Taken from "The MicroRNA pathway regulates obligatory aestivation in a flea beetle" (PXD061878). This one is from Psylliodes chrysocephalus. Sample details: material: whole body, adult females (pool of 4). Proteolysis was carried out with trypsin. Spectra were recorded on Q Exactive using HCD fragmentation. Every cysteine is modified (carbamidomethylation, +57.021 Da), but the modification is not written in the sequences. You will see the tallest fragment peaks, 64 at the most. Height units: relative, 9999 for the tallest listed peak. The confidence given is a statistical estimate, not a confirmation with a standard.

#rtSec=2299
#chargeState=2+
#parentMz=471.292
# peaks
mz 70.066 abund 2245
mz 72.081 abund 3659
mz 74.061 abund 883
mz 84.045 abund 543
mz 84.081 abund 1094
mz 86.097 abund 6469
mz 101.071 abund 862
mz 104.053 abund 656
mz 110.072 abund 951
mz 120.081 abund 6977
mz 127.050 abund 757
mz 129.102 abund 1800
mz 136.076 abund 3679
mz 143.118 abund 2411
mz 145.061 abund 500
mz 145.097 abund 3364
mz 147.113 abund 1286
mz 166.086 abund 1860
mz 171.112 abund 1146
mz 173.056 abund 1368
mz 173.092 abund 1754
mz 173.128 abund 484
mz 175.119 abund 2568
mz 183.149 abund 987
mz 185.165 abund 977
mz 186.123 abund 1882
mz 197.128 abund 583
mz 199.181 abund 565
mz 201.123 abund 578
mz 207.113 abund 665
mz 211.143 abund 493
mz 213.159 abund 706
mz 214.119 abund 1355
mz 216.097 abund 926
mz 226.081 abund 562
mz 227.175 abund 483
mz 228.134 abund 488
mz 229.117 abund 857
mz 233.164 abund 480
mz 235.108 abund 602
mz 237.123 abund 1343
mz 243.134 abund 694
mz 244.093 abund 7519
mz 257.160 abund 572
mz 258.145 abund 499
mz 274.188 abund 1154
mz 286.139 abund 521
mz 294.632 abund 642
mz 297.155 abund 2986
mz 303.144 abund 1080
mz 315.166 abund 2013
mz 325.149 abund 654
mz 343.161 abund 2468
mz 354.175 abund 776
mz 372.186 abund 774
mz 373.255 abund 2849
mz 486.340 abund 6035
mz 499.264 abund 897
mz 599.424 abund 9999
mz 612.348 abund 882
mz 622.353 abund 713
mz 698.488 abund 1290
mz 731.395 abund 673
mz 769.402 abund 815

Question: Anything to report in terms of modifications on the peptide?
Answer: Negative.

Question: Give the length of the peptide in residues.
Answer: The peptide is 9 residues long.

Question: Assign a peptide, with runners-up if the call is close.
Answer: GDAVILVVR (prob. 99%)

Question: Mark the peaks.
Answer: 72.081 = V immonium; 86.097 = L/I immonium; 143.118 = internal AV-CO; 145.061 = a2; 171.112 = internal AV; 173.056 = b2; 175.119 = y1; 185.165 = internal VI-CO; 199.181 = internal IL-CO; 213.159 = internal VI; 216.097 = a3; 226.081 = b3-H2O; 227.175 = internal IL; 244.093 = b3; 257.160 = y2-NH3; 274.188 = y2; 286.139 = internal DAV; 315.166 = a4; 325.149 = b4-H2O; 343.161 = b4; 373.255 = y3; 486.340 = y4; 599.424 = y5; 698.488 = y6